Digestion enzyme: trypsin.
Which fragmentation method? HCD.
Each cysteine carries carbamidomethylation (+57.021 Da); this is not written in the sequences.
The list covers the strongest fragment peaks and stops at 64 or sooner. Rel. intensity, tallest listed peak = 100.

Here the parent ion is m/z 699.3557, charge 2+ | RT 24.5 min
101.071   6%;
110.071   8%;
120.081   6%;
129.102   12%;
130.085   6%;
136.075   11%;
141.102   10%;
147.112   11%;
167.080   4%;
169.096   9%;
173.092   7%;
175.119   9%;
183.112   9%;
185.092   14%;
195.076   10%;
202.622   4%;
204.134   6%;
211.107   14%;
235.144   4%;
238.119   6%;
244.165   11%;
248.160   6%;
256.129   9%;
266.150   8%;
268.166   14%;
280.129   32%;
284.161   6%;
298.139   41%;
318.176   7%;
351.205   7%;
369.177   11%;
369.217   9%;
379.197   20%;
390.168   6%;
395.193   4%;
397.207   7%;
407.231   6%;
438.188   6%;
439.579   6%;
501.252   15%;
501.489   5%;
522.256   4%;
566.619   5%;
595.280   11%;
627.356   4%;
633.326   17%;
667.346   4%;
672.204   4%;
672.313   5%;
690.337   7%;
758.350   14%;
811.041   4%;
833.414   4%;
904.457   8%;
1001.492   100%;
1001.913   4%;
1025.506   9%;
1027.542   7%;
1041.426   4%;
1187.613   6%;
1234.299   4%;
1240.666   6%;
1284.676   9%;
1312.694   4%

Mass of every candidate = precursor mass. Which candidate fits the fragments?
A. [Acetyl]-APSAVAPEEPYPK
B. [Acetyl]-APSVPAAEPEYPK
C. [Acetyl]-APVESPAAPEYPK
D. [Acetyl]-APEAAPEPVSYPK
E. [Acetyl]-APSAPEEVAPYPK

Select B ([Acetyl]-APSVPAAEPEYPK). Matching the b and y ions to the spectrum gives 8 for A, 12 for B, 6 for C, 6 for D and 8 for E.

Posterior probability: 90%
Peak assignments: 129.102 (y1-H2O), 130.085 (y1-NH3), 136.075 (imm. Y), 141.102 (int PA-CO), 147.112 (y1), 167.080 (int PS-H2O), 169.096 (int PA), 183.112 (a2), 185.092 (int PS), 211.107 (b2), 244.165 (y2), 266.150 (int PSV-H2O), 268.166 (int VPA), 280.129 (b3-H2O), 284.161 (int PSV), 298.139 (b3), 369.177 (int PAAE), 379.197 (b4-H2O), 390.168 (int PEY), 397.207 (b4), 407.231 (y3), 501.252 (y9^2), 633.326 (y5), 690.337 (precursor-H2O^2), 833.414 (y7), 904.457 (y8), 1001.492 (y9), 1187.613 (y11)